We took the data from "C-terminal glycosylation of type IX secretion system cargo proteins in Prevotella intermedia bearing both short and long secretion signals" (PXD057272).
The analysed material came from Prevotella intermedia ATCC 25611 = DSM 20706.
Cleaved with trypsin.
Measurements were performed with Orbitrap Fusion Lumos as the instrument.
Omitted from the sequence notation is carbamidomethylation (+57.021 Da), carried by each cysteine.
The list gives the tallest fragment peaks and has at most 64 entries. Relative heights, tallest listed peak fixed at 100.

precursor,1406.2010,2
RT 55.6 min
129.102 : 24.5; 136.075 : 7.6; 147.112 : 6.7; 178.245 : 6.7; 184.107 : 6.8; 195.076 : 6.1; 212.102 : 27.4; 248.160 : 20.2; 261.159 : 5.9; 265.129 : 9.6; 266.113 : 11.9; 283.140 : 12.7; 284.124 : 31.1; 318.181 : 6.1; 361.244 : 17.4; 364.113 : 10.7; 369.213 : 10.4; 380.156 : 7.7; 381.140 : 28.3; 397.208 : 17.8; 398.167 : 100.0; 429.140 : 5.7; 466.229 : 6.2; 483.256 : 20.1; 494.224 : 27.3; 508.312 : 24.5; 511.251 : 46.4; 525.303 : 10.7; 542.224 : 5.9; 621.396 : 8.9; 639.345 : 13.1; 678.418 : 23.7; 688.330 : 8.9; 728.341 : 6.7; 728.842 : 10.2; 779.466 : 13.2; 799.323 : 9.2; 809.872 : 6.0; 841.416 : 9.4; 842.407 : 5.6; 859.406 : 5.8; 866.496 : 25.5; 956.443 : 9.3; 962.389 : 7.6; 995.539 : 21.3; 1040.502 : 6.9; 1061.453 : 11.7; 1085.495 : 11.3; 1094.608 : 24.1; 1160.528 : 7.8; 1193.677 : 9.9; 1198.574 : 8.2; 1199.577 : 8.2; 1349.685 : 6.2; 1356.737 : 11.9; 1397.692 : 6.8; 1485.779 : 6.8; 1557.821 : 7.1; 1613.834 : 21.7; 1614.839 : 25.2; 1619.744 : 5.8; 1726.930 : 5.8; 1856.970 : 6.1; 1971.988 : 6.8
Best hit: NPADLKW[+15.9949]DEIGAEYVVESTGLFLTK, probability 90%
Monoisotopic mass: 2810.4014 Da | Precursor error: -5.0 ppm | Intensity explained: 85% | Observed mass: 2810.387 Da
Annotation: 129.102 = y1-H2O | 136.075 = imm Y | 147.112 = y1 | 184.107 = a2 | 195.076 = b2-NH3 | 212.102 = b2 | 248.160 = y2 | 261.159 = int LF | 265.129 = b3-H2O | 266.113 = b3-NH3 | 283.140 = b3 | 284.124 = int PAD | 318.181 = int GLF | 361.244 = y3 | 380.156 = b4-H2O | 381.140 = b4-NH3 | 397.208 = int PADL | 398.167 = b4 | 483.256 = a5 | 494.224 = b5-NH3 | 508.312 = y4 | 511.251 = b5 | 525.303 = int PADLK | 621.396 = y5 | 639.345 = b6 | 678.418 = y6 | 728.341 = b13^2+ | 728.842 = b13^2+ isotope | 779.466 = y7 | 809.872 = b14^2+ | 841.416 = b7 | 859.406 = b15^2+ | 866.496 = y8 | 956.443 = b8 | 995.539 = y9 | 1085.495 = b9 | 1094.608 = y10 | 1193.677 = y11 | 1198.574 = b10 | 1199.577 = b10 isotope | 1356.737 = y12 | 1397.692 = precursor-NH3^2+ | 1485.779 = y13 | 1613.834 = y15 | 1614.839 = y15 isotope | 1726.930 = y16